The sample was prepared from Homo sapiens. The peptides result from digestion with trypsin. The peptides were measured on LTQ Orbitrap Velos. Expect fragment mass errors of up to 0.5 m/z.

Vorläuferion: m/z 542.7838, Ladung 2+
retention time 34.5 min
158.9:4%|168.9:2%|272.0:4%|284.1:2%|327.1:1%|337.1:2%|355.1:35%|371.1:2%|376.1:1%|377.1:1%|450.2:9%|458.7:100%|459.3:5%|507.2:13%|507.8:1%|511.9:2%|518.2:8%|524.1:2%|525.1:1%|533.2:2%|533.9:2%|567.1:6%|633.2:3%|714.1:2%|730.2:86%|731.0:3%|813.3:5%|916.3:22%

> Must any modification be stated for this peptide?
None.

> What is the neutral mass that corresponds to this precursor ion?
Neutral mass = 2 × (m/z − 1.00728) = 1083.553 Da.

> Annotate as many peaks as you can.
m/z 371.1: y3+
m/z 730.2: y6+
m/z 916.3: y7+
m/z 458.7: y7++
m/z 507.2: y8++
m/z 168.9: b2+
m/z 355.1: b3+
m/z 714.1: b6+
m/z 337.1: b3-H2O+
m/z 567.1: b5-H2O+
m/z 327.1: a3+
m/z 450.2: y7-H2O++ or y7-NH3++
m/z 533.9: precursor-H2O++
m/z 158.9: imm(W)

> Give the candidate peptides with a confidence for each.
APWMVEPVR - highly likely, 90%

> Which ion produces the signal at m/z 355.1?
m/z: 355.1 | Ion: b3+ | Description: the first 3 residues (APW), charge 1+

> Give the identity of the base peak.
The peak at m/z 458.7 is assigned to y7++, which represents the last 7 residues (WMVEPVR), charge 2+.

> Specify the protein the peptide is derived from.
Zinc finger protein 667 (ZNF667, Q5HYK9), residues 71 to 79.

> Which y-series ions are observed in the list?
y3, y6, y7 and y8.